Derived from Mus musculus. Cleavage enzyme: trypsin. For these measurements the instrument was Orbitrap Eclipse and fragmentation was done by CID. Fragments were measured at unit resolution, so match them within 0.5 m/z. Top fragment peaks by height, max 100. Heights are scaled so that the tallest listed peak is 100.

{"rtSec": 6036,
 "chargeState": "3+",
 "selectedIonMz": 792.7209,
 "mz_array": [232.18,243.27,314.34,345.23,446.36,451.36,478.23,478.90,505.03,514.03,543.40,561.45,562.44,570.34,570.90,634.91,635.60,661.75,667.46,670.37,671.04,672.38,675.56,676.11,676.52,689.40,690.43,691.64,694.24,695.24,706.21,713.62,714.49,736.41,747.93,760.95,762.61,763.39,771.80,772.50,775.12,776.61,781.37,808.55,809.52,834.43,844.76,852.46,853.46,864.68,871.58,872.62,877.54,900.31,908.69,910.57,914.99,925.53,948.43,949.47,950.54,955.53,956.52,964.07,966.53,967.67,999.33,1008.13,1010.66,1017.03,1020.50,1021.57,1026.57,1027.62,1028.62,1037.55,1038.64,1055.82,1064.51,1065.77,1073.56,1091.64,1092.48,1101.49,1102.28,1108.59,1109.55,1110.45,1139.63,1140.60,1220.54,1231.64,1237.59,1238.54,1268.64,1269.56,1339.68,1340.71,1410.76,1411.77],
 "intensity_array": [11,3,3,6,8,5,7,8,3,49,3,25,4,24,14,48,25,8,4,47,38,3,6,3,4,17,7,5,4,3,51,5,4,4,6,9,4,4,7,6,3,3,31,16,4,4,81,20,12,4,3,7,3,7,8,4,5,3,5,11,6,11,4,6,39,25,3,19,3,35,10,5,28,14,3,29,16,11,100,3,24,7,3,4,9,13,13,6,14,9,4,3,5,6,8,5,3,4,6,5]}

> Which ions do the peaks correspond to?
232.18 is y2; 446.36 is y4; 561.45 is y5; 689.40 is y6; 852.46 is y7; 966.53 is y8; 1037.55 is y9; 1108.59 is y10; 1237.59 is y11; 808.55 is b4; 955.53 is b5; 1026.57 is b6; 514.03 is b6(2+); 1139.63 is b7; 570.34 is b7(2+); 1268.64 is b8; 634.91 is b8(2+); 1339.68 is b9; 670.37 is b9(2+); 1410.76 is b10; 706.21 is b10(2+); 844.76 is b12(2+); 543.40 is y5-H2O; 672.38 is y6-NH3; 834.43 is y7-H2O; 949.47 is y8-NH3; 1020.50 is y9-NH3; 562.44 is y5+i; 690.43 is y6+i; 809.52 is b4+i; 853.46 is y7+i; 950.54 is y8-NH3+i; 956.52 is b5+i; 967.67 is y8+i; 1021.57 is y9-NH3+i; 1027.62 is b6+i; 1038.64 is y9+i; 1140.60 is b7+i; 1269.56 is b8+i; 1411.77 is b10+i

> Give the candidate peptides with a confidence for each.
(tmtpro)-MEENFALEAANYQDTIGR (almost certain)

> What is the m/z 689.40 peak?
The signal at m/z 689.40 corresponds to y6, namely the last 6 residues (QDTIGR), charge 1+.

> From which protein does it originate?
Vimentin (Vim, P20152), residues 347 to 364.

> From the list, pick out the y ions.
y2, y4, y5, y6, y7, y8, y9, y10 and y11.